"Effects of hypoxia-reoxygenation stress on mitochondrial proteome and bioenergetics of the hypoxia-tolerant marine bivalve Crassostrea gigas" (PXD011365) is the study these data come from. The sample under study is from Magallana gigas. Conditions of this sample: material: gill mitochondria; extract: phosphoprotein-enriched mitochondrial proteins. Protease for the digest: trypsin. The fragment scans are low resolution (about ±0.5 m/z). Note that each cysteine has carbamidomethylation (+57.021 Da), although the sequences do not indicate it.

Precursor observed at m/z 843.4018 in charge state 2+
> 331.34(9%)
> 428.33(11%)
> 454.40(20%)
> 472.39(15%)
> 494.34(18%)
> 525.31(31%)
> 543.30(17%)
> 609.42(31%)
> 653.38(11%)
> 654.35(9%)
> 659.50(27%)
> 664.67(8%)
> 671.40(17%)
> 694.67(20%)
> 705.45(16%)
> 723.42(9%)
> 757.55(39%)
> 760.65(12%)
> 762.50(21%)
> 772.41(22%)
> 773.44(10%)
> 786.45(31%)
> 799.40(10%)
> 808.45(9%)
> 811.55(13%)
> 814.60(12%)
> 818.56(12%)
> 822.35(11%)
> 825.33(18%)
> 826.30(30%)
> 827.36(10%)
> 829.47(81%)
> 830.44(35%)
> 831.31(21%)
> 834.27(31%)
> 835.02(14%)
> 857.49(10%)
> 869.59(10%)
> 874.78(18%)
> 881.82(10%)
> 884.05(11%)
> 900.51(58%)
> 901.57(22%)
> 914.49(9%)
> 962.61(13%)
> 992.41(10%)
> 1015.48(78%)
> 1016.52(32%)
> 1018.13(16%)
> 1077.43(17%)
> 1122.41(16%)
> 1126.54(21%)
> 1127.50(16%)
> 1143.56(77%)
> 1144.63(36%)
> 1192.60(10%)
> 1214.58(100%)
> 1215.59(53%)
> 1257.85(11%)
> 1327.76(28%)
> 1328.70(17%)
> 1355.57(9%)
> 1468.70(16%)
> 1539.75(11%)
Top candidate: TAGELAQDAGYDYIAK
Assignment confidence: 99%
Error: -3.2 ppm; Share of listed intensity explained: 71%; Backbone bonds with an ion: 13 of 15; Precursor neutral mass: 1684.789 Da
Fragment annotation: {"y3": 331.34, "y4": 494.34, "y5": 609.42, "y6": 772.41, "y7": 829.47, "y8": 900.51, "y9": 1015.48, "y10": 1143.56, "y11": 1214.58, "y12": 1327.76, "y12²⁺": 664.67, "y14²⁺": 757.55, "b5": 472.39, "b6": 543.30, "b7": 671.40, "b8": 786.45, "b9": 857.49, "b10": 914.49, "b11": 1077.43, "b12": 1192.60, "b13": 1355.57, "b14": 1468.70, "b15": 1539.75, "y10-NH3": 1126.54, "b6-H2O": 525.31, "b7-H2O": 653.38, "p-H2O²⁺": 834.27, "y6 M+1": 773.44, "y7 M+1": 830.44, "y8 M+1": 901.57, "y9 M+1": 1016.52, "y10-NH3 M+1": 1127.50, "y10 M+1": 1144.63, "y11 M+1": 1215.59, "y12 M+1": 1328.70}